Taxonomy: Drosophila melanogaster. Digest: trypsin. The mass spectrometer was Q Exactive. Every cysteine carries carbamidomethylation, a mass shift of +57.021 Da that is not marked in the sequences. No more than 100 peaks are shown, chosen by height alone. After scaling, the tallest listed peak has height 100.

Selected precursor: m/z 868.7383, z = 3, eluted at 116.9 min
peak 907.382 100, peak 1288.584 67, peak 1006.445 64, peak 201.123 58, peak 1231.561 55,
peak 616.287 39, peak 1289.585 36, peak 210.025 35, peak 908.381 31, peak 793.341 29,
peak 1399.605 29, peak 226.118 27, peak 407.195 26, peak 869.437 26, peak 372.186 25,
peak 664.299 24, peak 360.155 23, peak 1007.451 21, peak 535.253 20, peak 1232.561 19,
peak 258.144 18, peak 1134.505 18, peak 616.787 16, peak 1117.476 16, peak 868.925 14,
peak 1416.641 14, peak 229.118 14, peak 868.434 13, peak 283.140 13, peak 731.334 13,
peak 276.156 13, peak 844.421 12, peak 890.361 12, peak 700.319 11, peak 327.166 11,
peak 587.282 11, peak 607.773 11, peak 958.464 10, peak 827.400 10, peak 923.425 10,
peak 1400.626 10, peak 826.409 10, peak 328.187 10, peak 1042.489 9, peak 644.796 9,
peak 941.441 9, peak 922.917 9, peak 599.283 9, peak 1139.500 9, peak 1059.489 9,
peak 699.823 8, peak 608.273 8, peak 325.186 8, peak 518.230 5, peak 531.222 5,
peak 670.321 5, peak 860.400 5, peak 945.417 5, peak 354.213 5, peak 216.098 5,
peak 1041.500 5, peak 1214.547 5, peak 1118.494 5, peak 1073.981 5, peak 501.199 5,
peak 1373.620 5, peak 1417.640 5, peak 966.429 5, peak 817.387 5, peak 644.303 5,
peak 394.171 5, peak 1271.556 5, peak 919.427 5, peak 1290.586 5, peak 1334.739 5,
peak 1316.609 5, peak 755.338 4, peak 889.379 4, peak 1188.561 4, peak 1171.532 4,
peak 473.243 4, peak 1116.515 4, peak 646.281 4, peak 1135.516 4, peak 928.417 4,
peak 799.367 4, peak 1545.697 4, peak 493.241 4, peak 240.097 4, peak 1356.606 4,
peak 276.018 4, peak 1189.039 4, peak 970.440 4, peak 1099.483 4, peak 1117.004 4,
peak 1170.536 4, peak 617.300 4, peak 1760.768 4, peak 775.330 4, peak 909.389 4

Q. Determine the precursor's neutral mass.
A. Computed: 2603.193 Da. Method: (m/z − 1.00728) × 3.

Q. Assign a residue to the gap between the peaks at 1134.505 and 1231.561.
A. They sit 97.056 apart, and that matches proline (P) (residue mass 97.053).

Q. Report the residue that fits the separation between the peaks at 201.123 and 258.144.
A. The spacing of 57.021 matches glycine (G), whose residue mass is 57.021.

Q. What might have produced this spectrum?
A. TVGNPFDLNTEQGPQVNEEQMEK (confident, 99%)

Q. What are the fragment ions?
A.
ion	m/z
y_2	276.156
y_3	407.195
y_4	535.253
y_5	664.299
y_6	793.341
y_7	907.382
y_8	1006.445
y_9	1134.505
y_10	1231.561
y_10++	616.287
y_11	1288.584
y_11++	644.796
y_12	1416.641
y_13	1545.697
y_15	1760.768
b_2	201.123
b_3	258.144
b_4	372.186
b_7	731.334
b_8	844.421
b_9	958.464
b_11	1188.561
b_12	1316.609
b_13	1373.620
y_4-NH3	518.230
y_5-H2O	646.281
y_6-H2O	775.330
y_7-H2O	889.379
y_7-NH3	890.361
y_9-NH3	1117.476
y_10-NH3	1214.547
y_10-NH3++	607.773
y_11-NH3	1271.556
y_12-NH3	1399.605
y_12-H2O++	699.823
y_12-NH3++	700.319
y_16-H2O++	928.417
b_6-NH3	599.283
b_8-H2O	826.409
b_8-NH3	827.400
b_9-NH3	941.441
b_10-H2O	1041.500
b_10-NH3	1042.489
b_11-H2O	1170.536
b_11-NH3	1171.532
b_13-NH3	1356.606
internal NT	216.098
internal PQ	226.118
internal DL	229.118
internal QGP	283.140
internal PQV	325.186
internal PFD	360.155
internal PFDLN	587.282
y_10-NH3++ iso1	608.273
y_10++ iso1	616.787
y_7 iso1	908.381
y_7 iso2	909.389
y_8 iso1	1007.451
y_9 iso1	1135.516
y_10 iso1	1232.561
y_11 iso1	1289.585
y_11 iso2	1290.586
y_12 iso1	1417.640

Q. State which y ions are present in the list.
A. y2, y3, y4, y5, y6, y7, y8, y9, y10, y11, y12, y13 and y15.

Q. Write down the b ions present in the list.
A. b2, b3, b4, b7, b8, b9, b11, b12 and b13.

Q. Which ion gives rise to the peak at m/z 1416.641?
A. m/z 1416.641 is assigned as y_12, that is, the last 12 residues (QGPQVNEEQMEK), charge 1+.

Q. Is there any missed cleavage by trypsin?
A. The peptide contains none.